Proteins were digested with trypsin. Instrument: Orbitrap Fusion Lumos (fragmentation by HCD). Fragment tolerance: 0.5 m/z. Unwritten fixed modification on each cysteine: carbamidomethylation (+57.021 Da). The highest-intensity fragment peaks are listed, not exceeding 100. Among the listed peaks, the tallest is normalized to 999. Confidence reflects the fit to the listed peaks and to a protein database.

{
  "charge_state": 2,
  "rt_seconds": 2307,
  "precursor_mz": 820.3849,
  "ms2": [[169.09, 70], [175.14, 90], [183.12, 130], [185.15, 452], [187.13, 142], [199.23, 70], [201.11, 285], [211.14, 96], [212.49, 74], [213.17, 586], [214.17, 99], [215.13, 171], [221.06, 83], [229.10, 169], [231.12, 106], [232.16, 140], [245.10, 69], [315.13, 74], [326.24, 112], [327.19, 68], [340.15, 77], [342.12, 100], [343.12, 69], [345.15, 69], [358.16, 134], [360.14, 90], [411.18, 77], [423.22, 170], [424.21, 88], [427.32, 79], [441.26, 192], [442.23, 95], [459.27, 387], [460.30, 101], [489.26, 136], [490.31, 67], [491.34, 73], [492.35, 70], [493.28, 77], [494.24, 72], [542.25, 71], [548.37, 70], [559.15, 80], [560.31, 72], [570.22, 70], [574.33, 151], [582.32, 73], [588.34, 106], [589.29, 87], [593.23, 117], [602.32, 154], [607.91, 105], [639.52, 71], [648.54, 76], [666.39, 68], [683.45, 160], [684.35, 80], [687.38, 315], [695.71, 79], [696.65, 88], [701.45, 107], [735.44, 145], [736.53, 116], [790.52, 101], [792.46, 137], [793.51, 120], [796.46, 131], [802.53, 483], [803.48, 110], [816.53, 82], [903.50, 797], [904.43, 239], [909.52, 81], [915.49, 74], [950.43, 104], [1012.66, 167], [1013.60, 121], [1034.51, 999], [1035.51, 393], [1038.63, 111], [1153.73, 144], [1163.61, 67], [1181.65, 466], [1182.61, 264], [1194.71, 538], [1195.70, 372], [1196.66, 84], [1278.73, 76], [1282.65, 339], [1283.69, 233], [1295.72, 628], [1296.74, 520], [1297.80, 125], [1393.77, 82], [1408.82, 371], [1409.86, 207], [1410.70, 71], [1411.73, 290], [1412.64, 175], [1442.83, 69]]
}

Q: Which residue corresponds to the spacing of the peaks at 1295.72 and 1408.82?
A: Difference 113.10, in line with leucine or isoleucine (L/I) (residue mass 113.08).

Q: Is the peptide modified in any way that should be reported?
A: No, none.

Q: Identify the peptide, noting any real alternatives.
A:
- EVETFMTDLDNIGR (prob. 0.99)

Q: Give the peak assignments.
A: 175.14: y1, 232.16: y2, 345.15: y3, 574.33: y5, 687.38: y6, 802.53: y7, 903.50: y8, 1034.51: y9, 1181.65: y10, 1282.65: y11, 1411.73: y12, 229.10: b2, 358.16: b3, 1295.72: b11, 1408.82: b12, 215.13: y2-NH3, 1393.77: y12-H2O, 211.14: b2-H2O, 340.15: b3-H2O, 588.34: b5-H2O, 1278.73: b11-NH3, 201.11: a2, 441.26: b4-H2O or y4-H2O, 459.27: y4 or b4, 803.48: y7 13C, 904.43: y8 13C, 1035.51: y9 13C, 1182.61: y10 13C, 1283.69: y11 13C, 1296.74: b11 13C, 1409.86: b12 13C, 1412.64: y12 13C

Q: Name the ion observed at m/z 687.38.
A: The signal at m/z 687.38 corresponds to y6, namely the last 6 residues (LDNIGR), charge 1+.

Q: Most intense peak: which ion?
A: The peak at m/z 1034.51 is assigned to y9, which represents the last 9 residues (MTDLDNIGR), charge 1+.

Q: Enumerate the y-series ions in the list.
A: y1, y2, y3, y5, y6, y7, y8, y9, y10, y11 and y12.

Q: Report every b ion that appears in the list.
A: b2, b3, b11 and b12.